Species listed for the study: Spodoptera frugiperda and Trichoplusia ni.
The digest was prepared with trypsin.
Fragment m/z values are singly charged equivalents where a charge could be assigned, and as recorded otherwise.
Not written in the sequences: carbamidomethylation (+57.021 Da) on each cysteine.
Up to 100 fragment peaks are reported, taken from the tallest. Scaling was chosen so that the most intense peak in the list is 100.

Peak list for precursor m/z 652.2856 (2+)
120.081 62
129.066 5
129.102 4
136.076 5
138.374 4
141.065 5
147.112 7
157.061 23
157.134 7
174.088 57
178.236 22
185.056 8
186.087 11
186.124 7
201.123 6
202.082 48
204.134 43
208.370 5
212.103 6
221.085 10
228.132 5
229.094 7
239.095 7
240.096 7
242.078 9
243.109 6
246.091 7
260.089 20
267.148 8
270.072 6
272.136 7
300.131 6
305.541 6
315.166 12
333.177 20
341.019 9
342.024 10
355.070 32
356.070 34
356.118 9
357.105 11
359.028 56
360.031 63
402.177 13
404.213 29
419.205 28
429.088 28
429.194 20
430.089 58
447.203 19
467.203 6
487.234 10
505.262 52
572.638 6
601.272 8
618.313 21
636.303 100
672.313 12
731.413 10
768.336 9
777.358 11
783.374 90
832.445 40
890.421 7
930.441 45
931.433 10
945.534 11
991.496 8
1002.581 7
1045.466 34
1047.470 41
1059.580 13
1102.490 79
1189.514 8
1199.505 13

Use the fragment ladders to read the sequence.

Taking the precursor at m/z 652.2856 with its charge of 2+, we get a neutral mass of 1302.557 Da.

y series read C-terminus first; origin at water plus a proton (19.018):
y1 147.112: +128.094 = K
y2 204.134: +57.022 = G
y3 333.177: +129.043 = E
y4 404.213: +71.036 = A
y5 505.262: +101.049 = T
y6 636.303: +131.041 = M
y7 783.374: +147.071 = F
y8 930.441: +147.067 = F
y9 1045.466: +115.025 = D
y10 1102.490: +57.024 = G
y11 1189.514: +87.024 = S
From the last y ion to the intact peptide (MH+): 114.05 = N

We match the spectrum to NSGDFFMTAEGK, calculated mass 1302.555 Da.

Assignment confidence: very high
Ions assigned: 147.112 is y1, 204.134 is y2, 333.177 is y3, 404.213 is y4, 505.262 is y5, 636.303 is y6, 783.374 is y7, 930.441 is y8, 1045.466 is y9, 1102.490 is y10, 1189.514 is y11, 202.082 is b2, 129.102 is y1-H2O, 186.124 is y2-H2O, 315.166 is y3-H2O, 185.056 is b2-NH3, 242.078 is b3-NH3, 356.118 is b4-H2O, 357.105 is b4-NH3, 174.088 is a2, 260.089 is internal-SGD, 120.081 is immonium F